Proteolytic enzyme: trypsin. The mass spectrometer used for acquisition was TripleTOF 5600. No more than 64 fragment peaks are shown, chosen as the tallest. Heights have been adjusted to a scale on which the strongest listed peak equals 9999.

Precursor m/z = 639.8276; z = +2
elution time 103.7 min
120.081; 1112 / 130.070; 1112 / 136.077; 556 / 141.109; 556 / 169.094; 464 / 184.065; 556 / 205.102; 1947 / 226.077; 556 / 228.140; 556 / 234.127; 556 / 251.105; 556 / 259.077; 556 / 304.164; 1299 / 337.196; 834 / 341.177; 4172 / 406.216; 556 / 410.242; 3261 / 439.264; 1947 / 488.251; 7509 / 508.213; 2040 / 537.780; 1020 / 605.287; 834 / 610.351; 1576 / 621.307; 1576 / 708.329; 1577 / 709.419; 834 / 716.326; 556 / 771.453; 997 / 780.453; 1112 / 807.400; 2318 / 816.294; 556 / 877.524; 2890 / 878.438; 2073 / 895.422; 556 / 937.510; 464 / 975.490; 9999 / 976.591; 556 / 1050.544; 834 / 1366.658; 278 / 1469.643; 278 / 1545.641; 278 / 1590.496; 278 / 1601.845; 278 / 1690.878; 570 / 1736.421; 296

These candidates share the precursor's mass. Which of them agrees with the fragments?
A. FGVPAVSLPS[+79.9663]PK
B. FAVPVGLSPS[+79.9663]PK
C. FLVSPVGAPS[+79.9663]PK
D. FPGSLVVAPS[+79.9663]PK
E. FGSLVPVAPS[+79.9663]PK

Candidate A. Matched b and y ion counts: 10 for A, 3 for B, 2 for C, 2 for D and 3 for E.

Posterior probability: 0.99
Marked peaks: 120.081 immonium F | 304.164 b3 | 410.242 y4-H3PO4 | 439.264 y9-H3PO4++ | 488.251 y9++ | 508.213 y4 | 537.780 y10++ | 610.351 y6-H3PO4 | 621.307 y5 | 708.329 y6 | 709.419 y7-H3PO4 | 771.453 b8 | 780.453 y8-H3PO4 | 807.400 y7 | 877.524 y9-H3PO4 | 878.438 y8 | 937.510 b10-H3PO4 | 975.490 y9 | 976.591 y10-H3PO4